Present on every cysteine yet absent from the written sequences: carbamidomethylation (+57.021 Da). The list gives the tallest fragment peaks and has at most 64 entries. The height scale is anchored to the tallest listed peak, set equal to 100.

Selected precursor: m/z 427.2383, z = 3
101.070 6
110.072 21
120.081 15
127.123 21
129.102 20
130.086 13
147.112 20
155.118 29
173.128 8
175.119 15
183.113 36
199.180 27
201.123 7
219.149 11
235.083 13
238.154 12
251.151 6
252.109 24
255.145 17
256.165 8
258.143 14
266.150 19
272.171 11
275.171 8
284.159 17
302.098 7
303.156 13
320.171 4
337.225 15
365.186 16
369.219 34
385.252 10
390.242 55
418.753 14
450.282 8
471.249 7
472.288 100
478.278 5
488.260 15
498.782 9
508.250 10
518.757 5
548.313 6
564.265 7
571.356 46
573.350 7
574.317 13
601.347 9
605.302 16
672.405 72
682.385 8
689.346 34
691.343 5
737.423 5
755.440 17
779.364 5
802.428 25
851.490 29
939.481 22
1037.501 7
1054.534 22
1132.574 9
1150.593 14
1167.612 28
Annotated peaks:
147.112	y1 +K
275.171	y2 +Q
574.317	y5 +GEI
689.346	y6 +N[Deamidated]
802.428	y7 +L
939.481	y8 +H
478.278	b4
129.102	y1-H2O
130.086	y1-NH3
258.143	y2-NH3
518.757	y9-NH3(2+)
573.350	b5-H2O
199.180	a2
450.282	a4
101.070	imm. Q
110.072	imm. H
Putative peptide: LLNHLN[Deamidated]GEIQK
P(correct): 99%
Modifications: deamidation on N6; Precursor mass error: -0.1 ppm; Matched intensity: 22%; Cleavages seen: 6 of 10; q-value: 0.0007; Order taken from the database: L1-N3, G7-I9

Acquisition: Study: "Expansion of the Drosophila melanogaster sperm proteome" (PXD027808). The sample originates from Drosophila melanogaster. Recorded for this sample: strain: w1118; material: sperm from seminal vesicles; time: 7 days old; medium: cornmeal medium. The peptides result from digestion with trypsin. For these measurements the instrument was Q Exactive.